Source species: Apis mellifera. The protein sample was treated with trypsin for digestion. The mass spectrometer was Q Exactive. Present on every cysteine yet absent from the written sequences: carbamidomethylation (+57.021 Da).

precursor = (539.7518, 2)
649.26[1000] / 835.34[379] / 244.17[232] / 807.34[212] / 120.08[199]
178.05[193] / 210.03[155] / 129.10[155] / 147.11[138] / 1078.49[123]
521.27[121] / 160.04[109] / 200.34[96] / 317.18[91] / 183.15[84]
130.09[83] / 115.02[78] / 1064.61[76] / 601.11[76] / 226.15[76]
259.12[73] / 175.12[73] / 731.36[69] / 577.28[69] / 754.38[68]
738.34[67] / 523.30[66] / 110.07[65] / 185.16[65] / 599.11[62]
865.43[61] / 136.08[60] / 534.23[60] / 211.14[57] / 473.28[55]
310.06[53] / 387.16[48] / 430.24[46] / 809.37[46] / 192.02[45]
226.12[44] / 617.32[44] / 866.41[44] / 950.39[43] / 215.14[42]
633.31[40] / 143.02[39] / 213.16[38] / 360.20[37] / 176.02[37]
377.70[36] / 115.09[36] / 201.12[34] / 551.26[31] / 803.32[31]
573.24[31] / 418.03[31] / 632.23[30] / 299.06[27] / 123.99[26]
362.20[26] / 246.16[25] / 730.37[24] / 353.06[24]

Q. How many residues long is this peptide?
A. It has 8 residues.

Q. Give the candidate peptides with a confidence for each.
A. FDRDDWPK [99%]

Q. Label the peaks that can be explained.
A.
120.08,imm. F
129.10,y1-H2O+
130.09,y1-NH3+
147.11,y1+
226.15,y2-H2O+
244.17,y2+
387.16,int DRD
430.24,y3+
534.23,b4+
573.24,int RDDW
632.23,b5-NH3+
649.26,b5+
807.34,a6+
835.34,b6+
1078.49,p+
Probable co-eluting peptide: VAPLEEEDPCIQGR, charge 3, m/z 538.26; its peaks: y1+ 175.12, y3+ 360.20, y4+ 473.28, y5+ 633.31, y6+ 730.37